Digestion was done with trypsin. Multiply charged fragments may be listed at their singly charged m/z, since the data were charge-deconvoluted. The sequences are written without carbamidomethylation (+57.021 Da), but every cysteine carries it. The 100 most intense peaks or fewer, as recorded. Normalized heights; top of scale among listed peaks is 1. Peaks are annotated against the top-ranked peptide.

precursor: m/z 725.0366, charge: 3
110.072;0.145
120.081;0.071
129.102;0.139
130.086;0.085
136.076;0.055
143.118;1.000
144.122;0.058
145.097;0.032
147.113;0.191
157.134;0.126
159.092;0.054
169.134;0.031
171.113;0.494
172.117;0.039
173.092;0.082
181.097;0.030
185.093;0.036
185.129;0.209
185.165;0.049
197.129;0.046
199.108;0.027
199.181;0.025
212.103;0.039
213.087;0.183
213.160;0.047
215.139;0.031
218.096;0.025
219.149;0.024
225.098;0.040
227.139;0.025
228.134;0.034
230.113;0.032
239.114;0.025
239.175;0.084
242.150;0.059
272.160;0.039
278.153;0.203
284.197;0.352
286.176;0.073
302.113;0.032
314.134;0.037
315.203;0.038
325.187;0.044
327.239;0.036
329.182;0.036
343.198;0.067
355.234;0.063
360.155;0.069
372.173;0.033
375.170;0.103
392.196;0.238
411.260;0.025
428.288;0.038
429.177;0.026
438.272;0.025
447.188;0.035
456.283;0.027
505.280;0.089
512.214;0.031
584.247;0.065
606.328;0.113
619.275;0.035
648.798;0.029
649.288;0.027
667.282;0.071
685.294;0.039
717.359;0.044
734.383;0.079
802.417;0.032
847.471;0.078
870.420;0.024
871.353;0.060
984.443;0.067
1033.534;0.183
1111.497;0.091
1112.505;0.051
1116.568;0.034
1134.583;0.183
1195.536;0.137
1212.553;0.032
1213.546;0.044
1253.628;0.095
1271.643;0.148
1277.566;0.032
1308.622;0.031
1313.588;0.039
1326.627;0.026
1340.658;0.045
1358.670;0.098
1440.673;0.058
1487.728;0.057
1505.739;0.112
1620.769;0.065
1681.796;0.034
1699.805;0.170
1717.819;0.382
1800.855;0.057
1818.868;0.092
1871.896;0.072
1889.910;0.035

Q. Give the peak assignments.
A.
147.113 y1
278.153 y2
392.196 y3
505.280 y4
606.328 y5
734.383 y6
847.471 y7
1033.534 y9
1134.583 y10
1271.643 y11
1358.670 y12
1505.739 y13
1620.769 y14
1717.819 y15
1818.868 y16
1889.910 y17
171.113 b2
284.197 b3
355.234 b4
456.283 b5
1326.627 b13
129.102 y1-H2O
130.086 y1-NH3
375.170 y3-NH3
717.359 y6-NH3
1116.568 y10-H2O
1253.628 y11-H2O
1340.658 y12-H2O
1487.728 y13-H2O
1699.805 y15-H2O
1800.855 y16-H2O
1871.896 y17-H2O
438.272 b5-H2O
1308.622 b13-H2O
143.118 a2
327.239 a4
428.288 a5
145.097 int AT-CO
157.134 int LA-CO
173.092 int AT
181.097 int TP-H2O
185.093 int PD-CO
185.129 int LA
197.129 int TL-H2O
199.108 int TP
212.103 int QT-H2O
213.087 int PD
215.139 int TL
225.098 int SH
228.134 int LN
230.113 int QT
239.114 int HT
242.150 int LQ
286.176 int LAT
314.134 int TPD
325.187 int LQT-H2O
329.182 int TLN
343.198 int LQT
360.155 int PDF
447.188 int PDFS
584.247 int PDFSH
685.294 int PDFSHT
110.072 immonium H
120.081 immonium F
144.122 a2 iso1
172.117 b2 iso1

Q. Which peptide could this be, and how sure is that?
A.
  GILATPDFSHTGELQTLNMK [99%]

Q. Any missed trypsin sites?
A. No missed cleavages.

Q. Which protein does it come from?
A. Isocitrate dehydrogenase [NAD] subunit, mitochondrial (LOC118270799, A0A2H1W5S1, Spodoptera frugiperda), residues 118 to 137 (other genes whose proteins hold it: 1).

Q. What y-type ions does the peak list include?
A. y1, y2, y3, y4, y5, y6, y7, y9, y10, y11, y12, y13, y14, y15, y16 and y17.

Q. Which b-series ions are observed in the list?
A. b2, b3, b4, b5 and b13.